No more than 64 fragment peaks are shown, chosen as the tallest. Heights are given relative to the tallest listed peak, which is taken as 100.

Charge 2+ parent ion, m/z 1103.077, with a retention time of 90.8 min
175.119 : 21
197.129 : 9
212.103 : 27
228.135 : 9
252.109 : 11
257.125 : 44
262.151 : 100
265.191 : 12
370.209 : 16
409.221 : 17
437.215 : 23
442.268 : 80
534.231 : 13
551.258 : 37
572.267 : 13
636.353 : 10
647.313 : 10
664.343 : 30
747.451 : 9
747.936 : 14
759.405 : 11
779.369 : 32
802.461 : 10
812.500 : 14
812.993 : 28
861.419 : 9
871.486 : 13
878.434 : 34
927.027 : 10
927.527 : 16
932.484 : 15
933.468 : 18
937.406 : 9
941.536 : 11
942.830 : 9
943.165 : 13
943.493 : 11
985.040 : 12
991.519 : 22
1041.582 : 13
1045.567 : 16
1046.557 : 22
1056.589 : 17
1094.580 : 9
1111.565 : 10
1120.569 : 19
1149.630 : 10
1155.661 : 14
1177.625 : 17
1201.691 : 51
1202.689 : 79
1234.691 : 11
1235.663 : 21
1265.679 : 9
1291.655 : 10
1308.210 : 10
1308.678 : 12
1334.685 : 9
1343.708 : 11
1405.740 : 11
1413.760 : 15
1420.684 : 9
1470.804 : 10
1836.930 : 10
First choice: (cam)-AQLSDYSDIVTTLDLAPPTK, 0.40
Precursor neutral mass: 2204.139 Da
Peak identities: 442.268 = y4; 257.125 = b2; 1056.589 = y10; 370.209 = b3; 1155.661 = y11; 572.267 = b5; 1470.804 = y14

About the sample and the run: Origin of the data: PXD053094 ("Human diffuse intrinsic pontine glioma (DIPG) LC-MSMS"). This sample is of Homo sapiens origin. Sample conditions: material: anti-Flag immunoprecipitate from whole-cell lysate; extract: Flag affinity pull-down, SDS-PAGE gel bands. The protein sample was treated with trypsin for digestion. MS/MS on Q Exactive HF, fragmentation by HCD.